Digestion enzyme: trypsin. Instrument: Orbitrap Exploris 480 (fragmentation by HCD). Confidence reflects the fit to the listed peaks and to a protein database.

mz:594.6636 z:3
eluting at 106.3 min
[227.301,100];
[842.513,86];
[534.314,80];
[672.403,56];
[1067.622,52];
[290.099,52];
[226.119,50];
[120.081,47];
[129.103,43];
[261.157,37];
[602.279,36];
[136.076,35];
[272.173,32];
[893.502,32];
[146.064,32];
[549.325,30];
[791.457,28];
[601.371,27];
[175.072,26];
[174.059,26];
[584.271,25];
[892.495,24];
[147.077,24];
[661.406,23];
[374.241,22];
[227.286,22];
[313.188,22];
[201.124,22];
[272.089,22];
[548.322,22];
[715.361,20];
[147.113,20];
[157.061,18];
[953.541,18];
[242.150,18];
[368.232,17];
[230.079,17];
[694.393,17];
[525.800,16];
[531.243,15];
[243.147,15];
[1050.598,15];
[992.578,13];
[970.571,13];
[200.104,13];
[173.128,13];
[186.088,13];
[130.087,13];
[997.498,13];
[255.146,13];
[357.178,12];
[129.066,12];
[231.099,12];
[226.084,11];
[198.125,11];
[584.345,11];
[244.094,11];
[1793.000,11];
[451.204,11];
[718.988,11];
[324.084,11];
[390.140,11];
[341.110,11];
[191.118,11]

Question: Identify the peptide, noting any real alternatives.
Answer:
#1 SSDLQALPQGLANLLNK	99%

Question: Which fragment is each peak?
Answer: 129.103 [y1-H2O]; 130.087 [y1-NH3]; 147.077 [a2]; 147.113 [y1]; 157.061 [b2-H2O]; 175.072 [b2]; 186.088 [internal QG]; 198.125 [internal PQ-CO]; 200.104 [internal QA]; 226.119 [internal PQ]; 242.150 [internal LQ]; 243.147 [y2-H2O]; 261.157 [y2]; 272.089 [b3-H2O]; 290.099 [b3]; 313.188 [internal LQA]; 357.178 [internal DLQ]; 374.241 [y3]; 525.800 [y10-NH3^2]; 531.243 [b5]; 534.314 [y10^2]; 584.271 [b6-H2O]; 584.345 [y5-NH3]; 601.371 [y5]; 602.279 [b6]; 672.403 [y6]; 715.361 [b7]; 842.513 [y8]; 953.541 [y9-NH3]; 970.571 [y9]; 997.498 [b10]; 1050.598 [y10-NH3]; 1067.622 [y10]

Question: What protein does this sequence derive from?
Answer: Acetyl-CoA carboxylase 1 (ACC1, Q38970), residues 2220 to 2236 (other genes whose proteins hold it: 8).

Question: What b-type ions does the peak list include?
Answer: b2, b3, b5, b6, b7 and b10.

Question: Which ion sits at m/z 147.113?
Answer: m/z 147.113 represents y1, namely the last residue (K), charge 1+.

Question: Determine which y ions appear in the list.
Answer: y1, y2, y3, y5, y6, y8, y9 and y10.